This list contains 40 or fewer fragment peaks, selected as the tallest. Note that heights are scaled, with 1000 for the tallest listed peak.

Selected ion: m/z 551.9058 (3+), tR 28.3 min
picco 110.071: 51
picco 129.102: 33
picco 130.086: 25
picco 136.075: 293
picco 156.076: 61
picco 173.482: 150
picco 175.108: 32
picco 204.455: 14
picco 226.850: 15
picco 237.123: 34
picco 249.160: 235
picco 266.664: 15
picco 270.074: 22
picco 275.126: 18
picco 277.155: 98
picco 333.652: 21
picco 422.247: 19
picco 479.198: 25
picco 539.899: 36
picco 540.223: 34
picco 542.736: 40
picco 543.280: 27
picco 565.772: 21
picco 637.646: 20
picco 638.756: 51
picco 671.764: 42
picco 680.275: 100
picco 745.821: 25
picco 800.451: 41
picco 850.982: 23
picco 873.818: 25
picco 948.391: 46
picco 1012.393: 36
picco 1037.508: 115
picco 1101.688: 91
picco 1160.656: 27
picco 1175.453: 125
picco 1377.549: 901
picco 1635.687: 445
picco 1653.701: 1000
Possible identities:
1. YLTTYGQM[+15.9949]SNGEHH (almost certain, 99%)
PTMs: oxidation on M8
Elemental formula: C70H100N20O25S
Error: +4.0 ppm
Explained intensity: 69%
Organism: Homo sapiens
What each peak is: 156.08 y1 +H; 479.20 y4 +GEH; 680.28 y6 +SN; 1012.39 y9 +GQM[+15.9949]; 1175.45 y10 +Y; 638.76 y11++ +T; 1377.55 y12 +T; 745.82 y13++ +L; 277.16 b2 +YL; 275.13 y2-H2O; 948.39 y9-CH4SO; 249.16 a2; 1653.70 precursor; 110.07 immonium H; 136.08 immonium Y

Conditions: The analysed material came from Homo sapiens. Sample conditions: run type: fraction series; strain: SK-N-MC expressing HLA-A*02:01; material: cells; health: Ewing sarcoma; treatment: untreated; extract: HLA class I peptides (bb7.2 immunoprecipitation); fraction: 4. Sample preparation did not include digestion with a protease. Tandem mass spectra were obtained on Orbitrap Fusion.